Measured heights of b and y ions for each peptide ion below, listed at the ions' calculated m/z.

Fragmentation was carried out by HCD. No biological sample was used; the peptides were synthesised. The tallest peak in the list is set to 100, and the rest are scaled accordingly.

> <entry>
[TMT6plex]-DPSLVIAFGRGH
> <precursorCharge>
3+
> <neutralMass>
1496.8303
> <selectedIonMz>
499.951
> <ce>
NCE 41
m/z	norm. int.	ion
156.077	17	y1
213.098	13	y2
287.148	7	y5²⁺
322.667	4	y6²⁺
345.197	39	b1
369.199	2	y3
379.209	1	y7²⁺
426.221	22	y4
442.250	5	b2
529.282	56	b3
573.289	38	y5
642.366	100	b4
643.377	31	b10²⁺
644.326	60	y6
741.434	40	b5
757.410	24	y7
854.518	3	b6
856.479	3	y8

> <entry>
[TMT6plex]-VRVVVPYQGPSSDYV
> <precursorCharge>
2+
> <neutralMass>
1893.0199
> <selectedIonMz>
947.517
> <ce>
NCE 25
m/z	norm. int.	ion
281.150	3	y2
329.239	2	b1
485.340	2	b2
585.863	5	b8²⁺
614.374	5	b9²⁺
667.293	9	y6
683.477	9	b4
706.417	7	b11²⁺
724.315	19	y7
749.933	11	b12²⁺
782.545	55	b5
807.446	100	b13²⁺
852.373	5	y8
888.978	47	b14²⁺
1042.661	8	b7
1112.490	31	y10
1170.720	18	b8
1211.558	5	y11
1227.741	7	b9

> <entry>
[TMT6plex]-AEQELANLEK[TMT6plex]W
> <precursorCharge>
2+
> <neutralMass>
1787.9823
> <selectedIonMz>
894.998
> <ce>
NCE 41
m/z	norm. int.	ion
205.097	1	y1
301.207	54	b1
430.250	75	b2
558.308	51	b3
562.355	44	y2
687.351	100	b4
691.398	17	y3
792.953	4	b10²⁺
800.435	47	b5
804.482	13	y4
871.472	36	b6
918.525	11	y5
985.515	40	b7
989.562	12	y6
1098.599	11	b8
1102.646	6	y7
1227.642	9	b9
1231.688	3	y8
1359.747	2	y9

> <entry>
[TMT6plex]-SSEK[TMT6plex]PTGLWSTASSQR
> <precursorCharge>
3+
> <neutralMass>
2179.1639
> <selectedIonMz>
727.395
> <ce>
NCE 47
m/z	norm. int.	ion
175.119	100	y1
303.178	16	y2
317.202	46	b1
390.210	13	y3
404.234	36	b2
445.771	42	b4²⁺
477.242	18	y4
494.297	4	b5²⁺
533.277	69	b3
544.821	22	b6²⁺
548.279	23	y5
573.332	67	b7²⁺
629.874	40	b8²⁺
649.326	16	y6
722.914	8	b9²⁺
736.358	26	y7
766.430	7	b10²⁺
824.454	1	y13²⁺
890.535	7	b4
922.438	15	y8
932.492	2	y15²⁺
1035.522	5	y9
1092.543	9	y10
1145.657	3	b7
1193.591	5	y11
1258.741	2	b8
1290.644	20	y12

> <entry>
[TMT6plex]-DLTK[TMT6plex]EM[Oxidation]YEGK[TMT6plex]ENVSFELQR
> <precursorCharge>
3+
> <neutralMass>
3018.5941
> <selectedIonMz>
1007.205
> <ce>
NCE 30
m/z	norm. int.	ion
175.119	95	y1
303.178	15	y2
345.197	65	b1
416.262	70	y3
458.281	21	b2
458.797	11	b4²⁺
523.318	21	b5²⁺
545.304	9	y4
559.329	9	b3
692.373	8	y5
739.912	11	y10²⁺
742.889	11	b8²⁺
768.423	100	y11²⁺
779.405	29	y6
832.944	14	y12²⁺
878.473	11	y7
914.476	17	y13²⁺
916.587	17	b4
950.029	9	b10²⁺
992.516	47	y8
1014.550	15	b11²⁺
1045.629	21	b5
1071.571	11	b12²⁺
1121.106	9	b13²⁺
1121.559	23	y9
1192.665	8	b6
1302.677	9	b16²⁺
1423.249	18	b18²⁺
1535.838	11	y11

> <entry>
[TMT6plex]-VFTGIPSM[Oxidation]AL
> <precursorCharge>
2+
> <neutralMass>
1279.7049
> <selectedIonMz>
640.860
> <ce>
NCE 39
m/z	norm. int.	ion
132.102	4	y1
203.139	5	y2
329.239	18	b1
350.174	6	y3
437.206	3	y4
476.307	10	b2
534.259	12	y5
577.355	14	b3
634.376	100	b4
747.460	73	b5
931.545	5	b7

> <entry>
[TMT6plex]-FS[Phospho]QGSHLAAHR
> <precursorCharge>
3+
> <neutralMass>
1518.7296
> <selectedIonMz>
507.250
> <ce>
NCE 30
m/z	norm. int.	ion
175.119	55	y1
284.172	4	y5²⁺
312.178	6	y2
352.701	35	y6²⁺
383.215	22	y3
396.217	7	y7²⁺
424.728	6	y8²⁺
454.252	100	y4
477.208	31	b6²⁺
488.757	6	y9²⁺
533.750	8	b7²⁺
567.336	73	y5
704.395	14	y6

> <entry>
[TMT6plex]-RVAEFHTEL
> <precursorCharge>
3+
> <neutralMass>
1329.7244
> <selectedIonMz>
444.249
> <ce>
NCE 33
m/z	norm. int.	ion
132.102	13	y1
193.639	3	b1²⁺
261.145	2	y2
278.692	1	b3²⁺
343.213	36	b4²⁺
362.192	2	y3
386.271	2	b1
416.748	61	b5²⁺
485.277	100	b6²⁺
535.801	11	b7²⁺
600.322	12	b8²⁺
685.419	12	b4
832.488	18	b5

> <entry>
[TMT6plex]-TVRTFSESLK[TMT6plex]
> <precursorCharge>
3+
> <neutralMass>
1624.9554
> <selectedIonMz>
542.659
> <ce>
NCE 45
m/z	norm. int.	ion
293.697	16	b3²⁺
331.218	41	b1
344.221	4	b4²⁺
376.276	100	y1
417.755	3	b5²⁺
430.286	33	b2
461.271	4	b6²⁺
470.271	1	y6²⁺
489.360	36	y2
525.793	17	b7²⁺
576.392	56	y3
586.387	4	b3
598.845	1	y8²⁺
625.851	5	b9²⁺
648.380	4	y9²⁺
687.435	9	b4
705.434	22	y4
792.466	29	y5
834.503	2	b5
921.536	4	b6
939.535	11	y6
1040.583	9	y7
1050.578	11	b7
1137.610	9	b8
1250.694	6	b9

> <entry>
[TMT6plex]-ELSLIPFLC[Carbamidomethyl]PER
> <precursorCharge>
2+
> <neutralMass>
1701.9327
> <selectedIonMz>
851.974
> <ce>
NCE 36
m/z	norm. int.	ion
175.119	32	y1
359.213	59	b1
401.214	16	y3
472.297	30	b2
559.329	47	b3
561.245	9	y4
672.413	84	b4
674.329	4	y5
785.497	100	b5
821.397	5	y6
882.550	2	b6
918.450	100	y7
1029.618	11	b7
1031.534	22	y8
1142.702	7	b8
1144.618	13	y9
1231.650	33	y10
1302.733	4	b9
1344.734	32	y11
1528.828	5	b11

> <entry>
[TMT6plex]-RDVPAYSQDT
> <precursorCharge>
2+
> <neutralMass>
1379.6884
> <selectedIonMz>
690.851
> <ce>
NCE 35
m/z	norm. int.	ion
120.066	9	y1
235.092	8	y2
384.732	26	b5²⁺
466.264	29	b6²⁺
501.298	50	b2
509.780	29	b7²⁺
573.809	23	b8²⁺
600.367	20	b3
631.322	100	b9²⁺
768.457	27	b5
931.520	18	b6
1018.552	12	b7

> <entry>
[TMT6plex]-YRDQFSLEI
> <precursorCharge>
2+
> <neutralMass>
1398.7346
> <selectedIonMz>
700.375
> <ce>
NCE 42
m/z	norm. int.	ion
132.102	24	y1
261.145	6	y2
393.234	17	b1
396.714	34	b4²⁺
470.248	29	b5²⁺
513.764	100	b6²⁺
549.335	13	b2
570.306	27	b7²⁺
634.827	22	b8²⁺
664.362	48	b3
792.420	12	b4
939.489	11	b5
1026.521	24	b6
1139.605	4	b7
1268.647	4	b8

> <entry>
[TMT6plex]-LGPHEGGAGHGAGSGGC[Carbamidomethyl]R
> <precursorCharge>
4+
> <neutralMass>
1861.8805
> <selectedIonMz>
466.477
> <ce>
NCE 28
m/z	norm. int.	ion
175.119	4	y1
317.697	79	b4²⁺
381.535	76	b10³⁺
382.219	48	b5²⁺
392.171	4	y3
400.276	57	b2
400.542	98	b11³⁺
410.729	14	b6²⁺
424.221	44	b12³⁺
429.685	16	y9²⁺
439.240	20	b7²⁺
443.228	22	b13³⁺
449.193	25	y4
458.196	4	y10²⁺
472.239	4	b14³⁺
474.759	13	b8²⁺
497.328	36	b3
503.269	100	b9²⁺
522.225	9	y12²⁺
536.225	20	y5
550.736	59	y13²⁺
571.799	8	b10²⁺
593.246	81	y6
600.310	5	b11²⁺
615.257	48	y14²⁺
634.387	9	b4
664.283	36	y7
683.787	5	y15²⁺
721.305	74	y8
858.364	3	y9
1005.531	7	b9